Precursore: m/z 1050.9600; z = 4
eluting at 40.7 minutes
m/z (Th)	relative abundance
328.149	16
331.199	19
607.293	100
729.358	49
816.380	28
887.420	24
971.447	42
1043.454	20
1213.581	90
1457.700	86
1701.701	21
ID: SDLEEAASHDQGSADSTPETGATEEVEPFPTQANQQDSPK
Confidence in the match: tentative, 60%
Neutral mass: 4199.811 Da
Fragment matches:
mz,ion
607.293,y11++
1213.581,y11
1457.700,y13
729.358,y13++
816.380,y7
887.420,y8
1701.701,b17
331.199,y3
328.149,internal TPE

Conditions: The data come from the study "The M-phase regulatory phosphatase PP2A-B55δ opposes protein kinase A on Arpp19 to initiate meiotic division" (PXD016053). Taxon: Xenopus laevis. Protease: trypsin. Acquisition was done on Q Exactive Plus.